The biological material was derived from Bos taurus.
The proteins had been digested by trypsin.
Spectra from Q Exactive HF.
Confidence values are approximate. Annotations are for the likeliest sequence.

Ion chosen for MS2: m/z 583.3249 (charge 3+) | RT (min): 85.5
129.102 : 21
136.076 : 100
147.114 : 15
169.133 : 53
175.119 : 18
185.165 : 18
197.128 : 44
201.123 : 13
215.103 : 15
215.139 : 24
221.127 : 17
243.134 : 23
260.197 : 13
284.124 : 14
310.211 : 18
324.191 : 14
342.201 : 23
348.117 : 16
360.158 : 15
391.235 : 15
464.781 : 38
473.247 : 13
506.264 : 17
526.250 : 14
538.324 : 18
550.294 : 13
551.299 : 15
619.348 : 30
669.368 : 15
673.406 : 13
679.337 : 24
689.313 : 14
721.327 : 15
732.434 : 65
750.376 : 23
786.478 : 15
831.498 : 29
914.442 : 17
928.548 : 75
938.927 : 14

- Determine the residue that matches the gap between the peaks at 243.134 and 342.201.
  The distance between the peaks is 99.067, which fits the residue mass of valine (V), 99.068.

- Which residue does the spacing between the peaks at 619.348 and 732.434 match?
  The difference is 113.086, which corresponds to leucine or isoleucine (L/I), residue mass 113.084.

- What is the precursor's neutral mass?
  By the relation M = (m/z − 1.00728) × 3, M is 1746.953 Da.

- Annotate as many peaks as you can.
  y1-H2O = 129.102; imm(Y) = 136.076; y1 = 147.114; internal PV-CO = 169.133; internal PV = 197.128; internal VD = 215.103; a2 = 215.139; b2 = 243.134; y2 = 260.197; internal LPV = 310.211; b3-H2O = 324.191; b3 = 342.201; internal LDM = 360.158; y3 = 391.235; y8++ = 464.781; y4 = 506.264; b5-H2O = 526.250; internal PVILD = 538.324; y5 = 619.348; internal PVILDM = 669.368; b6-H2O = 689.313; y6 = 732.434; y7 = 831.498; y8 = 928.548

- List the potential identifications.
  EIVDSYLPVILDMIK
Confidence in the match: 99%
Competing matches: -